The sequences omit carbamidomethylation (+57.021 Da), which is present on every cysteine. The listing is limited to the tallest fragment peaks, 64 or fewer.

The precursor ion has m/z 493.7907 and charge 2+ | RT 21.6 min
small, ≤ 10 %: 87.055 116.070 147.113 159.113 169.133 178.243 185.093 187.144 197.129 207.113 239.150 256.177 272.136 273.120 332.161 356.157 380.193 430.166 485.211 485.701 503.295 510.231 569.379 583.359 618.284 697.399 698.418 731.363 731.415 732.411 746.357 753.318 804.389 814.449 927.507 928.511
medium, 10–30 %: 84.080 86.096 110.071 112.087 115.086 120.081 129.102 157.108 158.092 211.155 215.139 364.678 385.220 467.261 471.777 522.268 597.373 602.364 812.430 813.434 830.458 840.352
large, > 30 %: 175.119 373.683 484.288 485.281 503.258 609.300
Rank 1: RVEVLTNR
Est. probability: 99%
Modified residues: none
Calculated mass: 985.5669 Da
Error: -0.0 ppm
Share of listed intensity explained: 45%
Bond coverage: 6 of 7
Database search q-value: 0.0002
Stretches of unproven order: R1-V2
Marked peaks: immonium L/I 86.096, immonium N 87.055, immonium R-NH3 112.087, y1-H2O 157.108, y1-NH3 158.092, y1 175.119, int. LT-CO 187.144, int. LT-H2O 197.129, int. LT 215.139, b2-NH3 239.150, b2 256.177, y2-NH3 272.136, b3 385.220, b4-NH3 467.261, b4 484.288, p-NH3++ 485.281, y4 503.295, a5 569.379, b5 597.373, y5 602.364, b6 698.418
Apparently also in the isolation window: EIHSFAER/2 at m/z 494.75, with b3 380.193, y4 522.268, y5 609.300, y6 746.357

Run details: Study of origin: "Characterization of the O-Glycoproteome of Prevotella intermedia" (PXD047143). Source organism: Prevotella intermedia ATCC 25611 = DSM 20706. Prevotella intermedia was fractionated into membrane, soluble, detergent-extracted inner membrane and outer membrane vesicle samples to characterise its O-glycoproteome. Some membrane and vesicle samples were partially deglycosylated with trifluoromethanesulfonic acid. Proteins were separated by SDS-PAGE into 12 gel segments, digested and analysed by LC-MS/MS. Cleavage enzyme: trypsin. Spectra from Orbitrap Fusion Lumos, fragmentation method HCD.